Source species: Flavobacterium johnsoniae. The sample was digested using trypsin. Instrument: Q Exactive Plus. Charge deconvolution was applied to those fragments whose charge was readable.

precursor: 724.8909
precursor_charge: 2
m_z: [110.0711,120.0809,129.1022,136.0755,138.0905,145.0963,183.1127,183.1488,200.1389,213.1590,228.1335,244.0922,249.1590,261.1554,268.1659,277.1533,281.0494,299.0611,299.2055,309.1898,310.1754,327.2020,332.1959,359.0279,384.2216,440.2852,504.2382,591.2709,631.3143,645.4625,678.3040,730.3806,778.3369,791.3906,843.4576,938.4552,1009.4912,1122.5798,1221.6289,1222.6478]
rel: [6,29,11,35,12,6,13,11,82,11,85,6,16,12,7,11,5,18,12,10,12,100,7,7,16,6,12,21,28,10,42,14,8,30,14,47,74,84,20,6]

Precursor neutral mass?
The calculation (m/z − 1.00728) × 2 returns 1447.767 Da.

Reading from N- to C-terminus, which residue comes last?
The residue is lysine (K).

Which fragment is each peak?
261.1554 is y2 +NK; 504.2382 is y4 +NE; 591.2709 is y5 +S; 678.3040 is y6 +S; 791.3906 is y7 +I; 938.4552 is y8 +F; 1009.4912 is y9 +A; 1122.5798 is y10 +I; 228.1335 is b2 +NL; 327.2020 is b3 +V; 440.2852 is b4 +I; 129.1022 is y1-H2O; 309.1898 is b3-H2O; 310.1754 is b3-NH3; 200.1389 is a2; 299.2055 is a3; 213.1590 is LV internal; 244.0922 is NE internal; 332.1959 is IAF internal; 120.0809 is imm. F

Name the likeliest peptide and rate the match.
NLVIAFISSNENK 99%